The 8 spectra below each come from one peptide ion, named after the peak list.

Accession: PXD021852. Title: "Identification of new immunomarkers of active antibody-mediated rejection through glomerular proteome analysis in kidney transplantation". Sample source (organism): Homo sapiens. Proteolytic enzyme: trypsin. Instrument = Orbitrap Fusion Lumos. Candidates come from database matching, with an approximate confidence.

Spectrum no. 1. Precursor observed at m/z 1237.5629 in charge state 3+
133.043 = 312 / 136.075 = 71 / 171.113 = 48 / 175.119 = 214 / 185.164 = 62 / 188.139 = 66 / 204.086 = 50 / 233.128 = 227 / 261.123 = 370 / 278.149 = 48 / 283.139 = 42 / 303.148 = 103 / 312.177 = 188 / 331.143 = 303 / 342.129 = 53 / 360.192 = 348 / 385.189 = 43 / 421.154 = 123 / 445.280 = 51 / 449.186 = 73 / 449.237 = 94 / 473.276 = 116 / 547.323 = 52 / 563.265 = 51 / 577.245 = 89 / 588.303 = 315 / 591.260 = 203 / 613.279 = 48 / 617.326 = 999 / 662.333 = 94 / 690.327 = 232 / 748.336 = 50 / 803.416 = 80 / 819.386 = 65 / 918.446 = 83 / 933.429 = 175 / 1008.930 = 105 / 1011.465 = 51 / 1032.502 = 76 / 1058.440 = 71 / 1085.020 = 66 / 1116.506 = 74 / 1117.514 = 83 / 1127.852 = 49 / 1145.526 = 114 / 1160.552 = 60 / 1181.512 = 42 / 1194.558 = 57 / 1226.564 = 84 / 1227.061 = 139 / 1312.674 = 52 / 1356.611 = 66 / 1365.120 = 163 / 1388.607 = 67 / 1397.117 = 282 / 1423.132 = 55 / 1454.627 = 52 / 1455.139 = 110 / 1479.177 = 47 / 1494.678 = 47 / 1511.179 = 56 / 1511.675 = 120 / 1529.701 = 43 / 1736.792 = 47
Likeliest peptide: LGC[Carbamidomethyl]PYVLDPEDYGPNGLDIEWM[Oxidation]QVNSDPAHHR 98%
Matched intensity: 80% | From protein: V-set and immunoglobulin domain-containing protein 8 (VSIG8, P0DPA2) | Species: Homo sapiens | Neutral mass: 3709.667 Da
Matched peaks: 175.119 y1+; 312.177 y2+; 449.237 y3+; 617.326 y5+; 819.386 y7+; 933.429 y8+; 1032.502 y9+; 1160.552 y10+; 1116.506 y19++; 1226.564 y21++; 1397.117 y24++; 1454.627 y25++; 1511.179 y26++; 171.113 b2+; 331.143 b3+; 591.260 b5+; 690.327 b6+; 803.416 b7+; 918.446 b8+; 1194.558 y21-CH4SO++; 1365.120 y24-CH4SO++; 1388.607 y24-NH3++; 1479.177 y26-CH4SO++; 303.148 a3+; 563.265 a5+; 662.333 a6+; 233.128 internal PY-CO; 261.123 internal PY; 342.129 internal DPE; 360.192 internal PYV; 421.154 internal C[Carbamidomethyl]PY; 473.276 internal PYVL; 588.303 internal PYVLD; 133.043 imm. C(cam); 136.075 imm. Y; 1227.061 y21++ isotope; 1455.139 y25++ isotope; 1511.675 y26++ isotope

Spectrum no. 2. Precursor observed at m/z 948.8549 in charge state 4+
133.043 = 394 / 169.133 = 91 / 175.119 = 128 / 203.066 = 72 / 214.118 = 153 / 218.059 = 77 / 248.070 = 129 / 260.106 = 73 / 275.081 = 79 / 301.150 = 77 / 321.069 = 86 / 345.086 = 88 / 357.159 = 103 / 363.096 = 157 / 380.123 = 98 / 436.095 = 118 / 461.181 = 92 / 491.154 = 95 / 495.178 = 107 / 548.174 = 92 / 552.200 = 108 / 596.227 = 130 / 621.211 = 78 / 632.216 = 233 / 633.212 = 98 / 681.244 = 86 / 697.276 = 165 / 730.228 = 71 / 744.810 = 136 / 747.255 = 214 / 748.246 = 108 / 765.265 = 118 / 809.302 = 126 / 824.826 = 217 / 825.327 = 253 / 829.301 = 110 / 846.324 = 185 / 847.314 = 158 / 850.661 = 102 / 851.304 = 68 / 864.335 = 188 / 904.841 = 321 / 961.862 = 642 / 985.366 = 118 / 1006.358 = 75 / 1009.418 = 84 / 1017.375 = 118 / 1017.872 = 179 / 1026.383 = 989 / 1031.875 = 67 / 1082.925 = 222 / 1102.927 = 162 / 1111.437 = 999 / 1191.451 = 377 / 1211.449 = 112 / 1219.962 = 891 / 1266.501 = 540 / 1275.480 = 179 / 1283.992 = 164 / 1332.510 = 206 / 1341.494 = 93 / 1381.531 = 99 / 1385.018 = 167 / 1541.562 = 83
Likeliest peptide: VNSC[Carbamidomethyl]C[Carbamidomethyl]GSVC[Carbamidomethyl]SDQGC[Carbamidomethyl]GLENC[Carbamidomethyl]C[Carbamidomethyl]RPSYC[Carbamidomethyl]QTTC[Carbamidomethyl]C[Carbamidomethyl]R 99%
Matched intensity: 80% | From protein: Keratin-associated protein 4-4 (KRTAP4-4, Q9BYR3) | Species: Homo sapiens | Neutral mass: 3791.390 Da
Matched peaks: 175.119 y1+; 495.178 y3+; 596.227 y4+; 697.276 y5+; 825.327 y6+; 985.366 y7+; 1332.510 y10+; 744.810 y11++; 824.826 y12++; 904.841 y13++; 961.862 y14++; 1026.383 y15++; 1082.925 y16++; 1111.437 y17++; 1191.451 y18++; 1219.962 y19++; 1283.992 y20++; 1341.494 y21++; 1385.018 y22++; 214.118 b2+; 301.150 b3+; 461.181 b4+; 621.211 b5+; 765.265 b7+; 864.335 b8+; 1017.375 y15-H2O++; 1017.872 y15-NH3++; 1102.927 y17-NH3++; 1211.449 y19-NH3++; 1275.480 y20-NH3++; 747.255 b7-H2O+; 748.246 b7-NH3+; 846.324 b8-H2O+; 847.314 b8-NH3+; 1006.358 b9-H2O+; 203.066 internal SD; 218.059 internal C[Carbamidomethyl]G; 248.070 internal SC[Carbamidomethyl]; 260.106 internal VC[Carbamidomethyl]; 275.081 internal NC[Carbamidomethyl]; 321.069 internal C[Carbamidomethyl]C[Carbamidomethyl]; 345.086 internal C[Carbamidomethyl]SD-H2O; 363.096 internal C[Carbamidomethyl]SD; 491.154 internal C[Carbamidomethyl]SDQ; 133.043 imm. C(cam)

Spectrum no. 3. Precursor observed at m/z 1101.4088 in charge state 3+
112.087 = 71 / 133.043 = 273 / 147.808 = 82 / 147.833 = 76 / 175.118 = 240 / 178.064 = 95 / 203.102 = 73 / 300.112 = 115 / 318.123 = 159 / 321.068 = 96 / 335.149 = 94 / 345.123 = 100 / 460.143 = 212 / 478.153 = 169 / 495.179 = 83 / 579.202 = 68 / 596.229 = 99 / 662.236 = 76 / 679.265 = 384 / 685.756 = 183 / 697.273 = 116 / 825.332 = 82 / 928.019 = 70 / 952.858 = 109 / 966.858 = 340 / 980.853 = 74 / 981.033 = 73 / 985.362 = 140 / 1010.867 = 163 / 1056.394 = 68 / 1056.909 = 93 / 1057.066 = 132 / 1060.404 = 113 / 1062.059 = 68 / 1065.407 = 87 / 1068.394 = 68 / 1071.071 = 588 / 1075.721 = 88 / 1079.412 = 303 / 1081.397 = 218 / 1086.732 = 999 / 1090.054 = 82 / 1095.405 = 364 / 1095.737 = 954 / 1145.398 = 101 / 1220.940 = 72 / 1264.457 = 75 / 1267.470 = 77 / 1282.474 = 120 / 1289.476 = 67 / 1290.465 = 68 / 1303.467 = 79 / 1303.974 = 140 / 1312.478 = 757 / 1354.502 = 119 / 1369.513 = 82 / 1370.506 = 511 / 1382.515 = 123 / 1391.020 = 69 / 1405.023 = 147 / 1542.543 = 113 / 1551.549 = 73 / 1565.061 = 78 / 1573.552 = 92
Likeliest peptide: TTC[Carbamidomethyl]C[Carbamidomethyl]RPSC[Carbamidomethyl]C[Carbamidomethyl]VSSC[Carbamidomethyl]C[Carbamidomethyl]RPQC[Carbamidomethyl]C[Carbamidomethyl]QTTC[Carbamidomethyl]C[Carbamidomethyl]R 99%
Matched intensity: 60% | From protein: Keratin-associated protein 4-4 (KRTAP4-4, Q9BYR3) | Species: Homo sapiens | Neutral mass: 3301.205 Da
Matched peaks: 175.118 y1+; 335.149 y2+; 495.179 y3+; 596.229 y4+; 697.273 y5+; 825.332 y6+; 985.362 y7+; 1145.398 y8+; 1370.506 y10+; 685.756 y10++; 1010.867 y15++; 1060.404 y16++; 1312.478 y20++; 203.102 b2+; 679.265 b5+; 1282.474 b10+; 1369.513 b11+; 966.858 b15++; 1079.412 b17++; 1303.467 b20++; 318.123 y2-NH3+; 478.153 y3-NH3+; 579.202 y4-NH3+; 1303.974 y20-NH3++; 345.123 b3-H2O+; 662.236 b5-NH3+; 1264.457 b10-H2O+; 1095.405 prec-H2O+++; 1095.737 prec-NH3+++; 321.068 internal C[Carbamidomethyl]C[Carbamidomethyl]; 112.087 imm. R-NH3; 133.043 imm. C(cam)

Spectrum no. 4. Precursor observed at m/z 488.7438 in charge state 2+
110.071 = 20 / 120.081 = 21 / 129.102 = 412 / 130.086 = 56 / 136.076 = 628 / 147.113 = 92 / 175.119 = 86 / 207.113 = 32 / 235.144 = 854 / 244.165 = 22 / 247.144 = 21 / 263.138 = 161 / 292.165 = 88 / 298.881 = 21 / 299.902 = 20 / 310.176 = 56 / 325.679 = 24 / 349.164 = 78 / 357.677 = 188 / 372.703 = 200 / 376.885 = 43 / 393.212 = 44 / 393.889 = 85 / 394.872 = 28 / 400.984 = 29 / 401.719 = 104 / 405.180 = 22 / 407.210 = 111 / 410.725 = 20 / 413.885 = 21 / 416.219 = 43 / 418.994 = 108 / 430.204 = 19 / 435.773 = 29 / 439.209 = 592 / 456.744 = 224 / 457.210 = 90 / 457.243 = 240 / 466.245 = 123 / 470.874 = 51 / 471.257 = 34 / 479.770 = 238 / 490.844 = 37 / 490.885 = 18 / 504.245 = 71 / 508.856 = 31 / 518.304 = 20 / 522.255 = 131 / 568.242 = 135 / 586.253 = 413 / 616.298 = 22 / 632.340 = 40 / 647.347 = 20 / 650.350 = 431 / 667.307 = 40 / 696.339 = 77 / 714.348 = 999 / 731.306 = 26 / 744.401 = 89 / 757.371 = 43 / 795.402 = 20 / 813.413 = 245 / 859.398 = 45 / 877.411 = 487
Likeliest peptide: VYKEM[Oxidation]YK 99%
Matched intensity: 79% | Neutral mass: 975.473 Da
Matched peaks: 147.113 y1+; 310.176 y2+; 457.210 y3+; 586.253 y4+; 714.348 y5+; 357.677 y5++; 877.411 y6+; 439.209 y6++; 263.138 b2+; 667.307 b5+; 129.102 y1-H2O+; 130.086 y1-NH3+; 292.165 y2-H2O+; 393.212 y3-CH4SO+; 522.255 y4-CH4SO+; 568.242 y4-H2O+; 650.350 y5-CH4SO+; 696.339 y5-H2O+; 325.679 y5-CH4SO++; 349.164 y5-NH3++; 813.413 y6-CH4SO+; 859.398 y6-H2O+; 407.210 y6-CH4SO++; 430.204 y6-H2O++; 235.144 a2+; 456.744 prec-CH4SO++; 405.180 internal KEM[Oxidation]; 136.076 imm. Y; 457.243 prec-CH4SO++ isotope

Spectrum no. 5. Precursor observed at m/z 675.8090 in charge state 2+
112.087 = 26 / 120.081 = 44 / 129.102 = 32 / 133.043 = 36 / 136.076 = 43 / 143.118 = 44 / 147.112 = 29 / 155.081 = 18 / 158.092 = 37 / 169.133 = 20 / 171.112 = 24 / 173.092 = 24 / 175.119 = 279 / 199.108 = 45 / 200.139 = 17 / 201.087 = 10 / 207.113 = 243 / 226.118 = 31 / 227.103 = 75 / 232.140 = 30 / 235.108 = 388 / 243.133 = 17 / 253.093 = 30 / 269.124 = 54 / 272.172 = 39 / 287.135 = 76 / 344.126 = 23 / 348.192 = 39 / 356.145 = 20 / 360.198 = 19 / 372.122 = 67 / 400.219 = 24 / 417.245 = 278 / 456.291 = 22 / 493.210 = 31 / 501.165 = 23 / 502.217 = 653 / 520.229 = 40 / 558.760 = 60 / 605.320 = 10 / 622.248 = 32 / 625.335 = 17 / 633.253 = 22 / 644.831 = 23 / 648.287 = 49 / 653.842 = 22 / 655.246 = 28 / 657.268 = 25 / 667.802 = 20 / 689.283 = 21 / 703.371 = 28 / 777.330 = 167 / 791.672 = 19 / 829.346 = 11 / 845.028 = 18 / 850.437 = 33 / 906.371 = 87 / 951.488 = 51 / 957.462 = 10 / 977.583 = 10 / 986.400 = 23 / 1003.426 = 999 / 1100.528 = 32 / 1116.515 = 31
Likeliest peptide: SFIPEEQC[Carbamidomethyl]QGR 99%
Matched intensity: 71% | From protein: Autophagy-related protein 9B (ATG9B, Q674R7) | Species: Homo sapiens | Neutral mass: 1349.603 Da
Matched peaks: 175.119 y1+; 232.140 y2+; 360.198 y3+; 520.229 y4+; 648.287 y5+; 777.330 y6+; 906.371 y7+; 1003.426 y8+; 502.217 y8++; 1116.515 y9+; 558.760 y9++; 235.108 b2+; 348.192 b3+; 158.092 y1-NH3+; 986.400 y8-NH3+; 493.210 y8-H2O++; 207.113 a2+; 199.108 internal PE-CO; 227.103 internal PE; 356.145 internal PEE; 112.087 imm. R-NH3; 120.081 imm. F; 133.043 imm. C(cam)

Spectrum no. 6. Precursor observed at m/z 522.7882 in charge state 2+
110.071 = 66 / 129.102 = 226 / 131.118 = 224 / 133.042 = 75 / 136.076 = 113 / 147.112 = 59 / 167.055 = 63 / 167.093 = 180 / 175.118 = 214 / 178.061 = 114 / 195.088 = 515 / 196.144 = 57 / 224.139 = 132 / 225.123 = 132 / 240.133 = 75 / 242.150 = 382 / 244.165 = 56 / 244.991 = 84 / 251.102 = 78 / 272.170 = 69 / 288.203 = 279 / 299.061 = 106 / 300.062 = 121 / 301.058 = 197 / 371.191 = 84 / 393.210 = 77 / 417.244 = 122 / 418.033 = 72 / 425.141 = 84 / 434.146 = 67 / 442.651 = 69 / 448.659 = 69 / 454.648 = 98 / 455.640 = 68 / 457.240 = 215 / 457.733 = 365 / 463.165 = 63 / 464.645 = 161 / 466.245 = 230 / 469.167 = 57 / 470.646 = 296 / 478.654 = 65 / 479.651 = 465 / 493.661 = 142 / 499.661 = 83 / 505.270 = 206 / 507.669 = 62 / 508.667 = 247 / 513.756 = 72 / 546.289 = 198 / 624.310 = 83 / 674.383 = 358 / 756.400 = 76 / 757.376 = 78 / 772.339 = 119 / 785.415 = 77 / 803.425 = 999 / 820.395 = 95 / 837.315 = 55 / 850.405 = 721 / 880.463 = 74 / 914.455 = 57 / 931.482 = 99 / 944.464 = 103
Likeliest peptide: LQEKEELR 99%
Matched intensity: 40% | Neutral mass: 1043.562 Da
Matched peaks: 175.118 y1+; 288.203 y2+; 417.244 y3+; 546.289 y4+; 674.383 y5+; 803.425 y6+; 931.482 y7+; 466.245 y7++; 242.150 b2+; 371.191 b3+; 757.376 b6+; 785.415 y6-H2O+; 393.210 y6-H2O++; 914.455 y7-NH3+; 457.240 y7-H2O++; 457.733 y7-NH3++; 224.139 b2-H2O+; 225.123 b2-NH3+

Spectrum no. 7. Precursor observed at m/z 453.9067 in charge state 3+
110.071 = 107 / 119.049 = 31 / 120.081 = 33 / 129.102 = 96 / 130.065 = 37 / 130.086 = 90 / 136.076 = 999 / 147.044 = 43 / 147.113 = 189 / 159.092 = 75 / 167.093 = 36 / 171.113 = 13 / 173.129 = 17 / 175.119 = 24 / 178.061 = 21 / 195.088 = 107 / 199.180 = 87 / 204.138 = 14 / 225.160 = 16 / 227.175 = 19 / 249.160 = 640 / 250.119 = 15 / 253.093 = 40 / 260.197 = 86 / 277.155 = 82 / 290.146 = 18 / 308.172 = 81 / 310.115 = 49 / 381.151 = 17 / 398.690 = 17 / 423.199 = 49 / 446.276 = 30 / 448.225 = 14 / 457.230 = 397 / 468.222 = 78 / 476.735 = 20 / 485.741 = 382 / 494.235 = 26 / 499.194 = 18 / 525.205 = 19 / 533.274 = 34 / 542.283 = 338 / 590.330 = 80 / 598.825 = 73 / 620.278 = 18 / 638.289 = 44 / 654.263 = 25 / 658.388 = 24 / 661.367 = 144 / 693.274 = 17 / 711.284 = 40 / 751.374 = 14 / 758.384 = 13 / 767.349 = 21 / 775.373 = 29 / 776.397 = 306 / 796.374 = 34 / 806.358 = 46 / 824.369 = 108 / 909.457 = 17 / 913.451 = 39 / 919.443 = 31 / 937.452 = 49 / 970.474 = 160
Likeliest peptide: YIIGHDAGSWLK 99%
Matched intensity: 84% | From protein: Desmoglein-4 (DSG4, Q86SJ6) | Species: Homo sapiens | Neutral mass: 1358.698 Da
Matched peaks: 147.113 y1+; 260.197 y2+; 446.276 y3+; 590.330 y5+; 661.367 y6+; 776.397 y7+; 913.451 y8+; 457.230 y8++; 970.474 y9+; 485.741 y9++; 542.283 y10++; 598.825 y11++; 277.155 b2+; 129.102 y1-H2O+; 130.086 y1-NH3+; 758.384 y7-H2O+; 476.735 y9-H2O++; 533.274 y10-H2O++; 249.160 a2+; 167.093 internal GH-CO; 171.113 internal IG; 195.088 internal GH; 199.180 internal II-CO; 227.175 internal II; 253.093 internal HD; 308.172 internal IGH; 310.115 internal GHD; 381.151 internal GHDA; 423.199 internal IGHD; 110.071 imm. H; 136.076 imm. Y; 159.092 imm. W

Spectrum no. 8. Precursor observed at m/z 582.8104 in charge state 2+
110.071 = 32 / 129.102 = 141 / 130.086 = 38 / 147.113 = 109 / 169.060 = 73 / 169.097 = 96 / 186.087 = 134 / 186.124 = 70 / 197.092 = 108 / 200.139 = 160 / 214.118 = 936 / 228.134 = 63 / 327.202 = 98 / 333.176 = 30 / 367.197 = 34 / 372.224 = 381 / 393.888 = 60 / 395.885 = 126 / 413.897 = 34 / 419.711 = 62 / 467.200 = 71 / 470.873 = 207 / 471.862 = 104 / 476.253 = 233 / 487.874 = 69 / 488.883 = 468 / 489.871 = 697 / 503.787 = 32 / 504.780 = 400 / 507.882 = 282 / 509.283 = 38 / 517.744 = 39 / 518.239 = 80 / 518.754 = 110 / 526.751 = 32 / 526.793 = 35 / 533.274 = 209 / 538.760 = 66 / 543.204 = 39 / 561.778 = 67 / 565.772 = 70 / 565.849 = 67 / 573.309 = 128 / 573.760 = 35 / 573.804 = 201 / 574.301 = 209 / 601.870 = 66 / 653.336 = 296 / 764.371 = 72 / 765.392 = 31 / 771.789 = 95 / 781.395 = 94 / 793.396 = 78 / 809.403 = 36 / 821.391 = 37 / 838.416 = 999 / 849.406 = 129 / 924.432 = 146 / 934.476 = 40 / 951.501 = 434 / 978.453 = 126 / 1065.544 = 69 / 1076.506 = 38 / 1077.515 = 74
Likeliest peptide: VNIGQGSHPQK 99%
Matched intensity: 56% | From protein: Filamin-B (FLNB, O75369) | Species: Homo sapiens | Neutral mass: 1163.606 Da
Matched peaks: 147.113 y1+; 372.224 y3+; 509.283 y4+; 653.336 y6+; 781.395 y7+; 838.416 y8+; 419.711 y8++; 951.501 y9+; 476.253 y9++; 1065.544 y10+; 533.274 y10++; 214.118 b2+; 327.202 b3+; 793.396 b8+; 129.102 y1-H2O+; 130.086 y1-NH3+; 764.371 y7-NH3+; 821.391 y8-NH3+; 934.476 y9-NH3+; 197.092 b2-NH3+; 367.197 b4-NH3+; 186.124 a2+; 573.804 prec-H2O++; 574.301 prec-NH3++; 186.087 internal GQ; 200.139 internal NI-CO; 228.134 internal NI; 110.071 imm. H